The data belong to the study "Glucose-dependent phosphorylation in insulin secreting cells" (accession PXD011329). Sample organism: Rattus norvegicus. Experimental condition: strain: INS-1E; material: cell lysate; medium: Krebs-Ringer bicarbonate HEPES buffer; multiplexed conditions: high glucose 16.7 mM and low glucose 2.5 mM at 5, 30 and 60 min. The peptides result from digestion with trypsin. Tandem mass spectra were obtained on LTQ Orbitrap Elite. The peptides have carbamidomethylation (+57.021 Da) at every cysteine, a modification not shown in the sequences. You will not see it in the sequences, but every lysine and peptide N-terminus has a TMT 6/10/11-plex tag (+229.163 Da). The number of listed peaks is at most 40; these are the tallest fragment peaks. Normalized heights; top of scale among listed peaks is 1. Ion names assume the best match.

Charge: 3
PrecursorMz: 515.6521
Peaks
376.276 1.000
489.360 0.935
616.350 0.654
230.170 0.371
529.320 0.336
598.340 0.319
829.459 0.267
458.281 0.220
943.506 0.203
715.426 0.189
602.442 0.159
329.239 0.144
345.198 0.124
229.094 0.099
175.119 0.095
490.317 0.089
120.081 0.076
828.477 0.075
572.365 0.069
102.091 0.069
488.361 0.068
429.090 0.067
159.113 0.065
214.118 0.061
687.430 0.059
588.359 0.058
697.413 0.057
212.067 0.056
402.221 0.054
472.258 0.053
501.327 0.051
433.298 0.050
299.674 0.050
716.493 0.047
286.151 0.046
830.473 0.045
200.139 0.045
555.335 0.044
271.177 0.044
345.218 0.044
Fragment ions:
y1: 376.276
y2: 489.360
y3: 602.442
y4: 716.493
b1: 345.198
b2: 458.281
b3: 529.320
b4: 616.350
b5: 715.426
b6: 829.459
b7: 943.506
b4-H2O: 598.340
b5-H2O: 697.413
a3: 501.327
a4: 588.359
VN internal: 214.118
NN internal: 229.094
tag ion: 230.170
ID: DLASVNNLLK 0.99
Modifications: only the fixed ones | Elemental formula: C63[13C]8H123N15[15N]2O20 | Calculated mass: 1543.9339 Da | Intensity explained: 79% | Bond coverage: 9 of 9 | Measured neutral mass: 1543.934 Da